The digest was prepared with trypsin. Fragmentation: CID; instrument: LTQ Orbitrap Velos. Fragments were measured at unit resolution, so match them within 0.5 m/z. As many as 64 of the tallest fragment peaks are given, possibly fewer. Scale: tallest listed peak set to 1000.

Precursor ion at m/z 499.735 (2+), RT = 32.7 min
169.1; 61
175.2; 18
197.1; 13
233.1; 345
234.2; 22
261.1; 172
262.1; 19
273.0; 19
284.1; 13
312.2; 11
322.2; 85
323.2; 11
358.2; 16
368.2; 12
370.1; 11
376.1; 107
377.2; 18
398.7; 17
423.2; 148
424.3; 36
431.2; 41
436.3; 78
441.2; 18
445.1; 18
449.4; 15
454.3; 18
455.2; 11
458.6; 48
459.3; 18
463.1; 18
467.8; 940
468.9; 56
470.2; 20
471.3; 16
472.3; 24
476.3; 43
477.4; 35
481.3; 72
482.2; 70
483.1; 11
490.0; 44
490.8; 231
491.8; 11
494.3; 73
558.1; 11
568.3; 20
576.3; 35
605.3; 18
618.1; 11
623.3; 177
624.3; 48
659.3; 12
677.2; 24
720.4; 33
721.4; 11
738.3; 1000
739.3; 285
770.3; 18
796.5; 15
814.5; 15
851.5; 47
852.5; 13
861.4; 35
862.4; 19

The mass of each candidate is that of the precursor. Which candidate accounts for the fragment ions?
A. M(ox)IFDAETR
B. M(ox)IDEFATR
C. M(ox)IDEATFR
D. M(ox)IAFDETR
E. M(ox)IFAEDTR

Result: C, M(ox)IDEATFR. Ion types: b and y; matched: 6 for A, 9 for B, 13 for C, 5 for D and 5 for E.

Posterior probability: 99%
Identified fragments: 233.1: a2; 261.1: b2; 322.2: y2; 376.1: b3; 377.2: b3 M+1; 423.2: y3; 424.3: y3 M+1; 476.3: y4-H2O; 490.8: precursor-H2O++; 494.3: y4; 576.3: b5; 623.3: y5; 624.3: y5 M+1; 677.2: b6; 720.4: y6-H2O; 721.4: y6-H2O M+1; 738.3: y6; 739.3: y6 M+1; 851.5: y7; 852.5: y7 M+1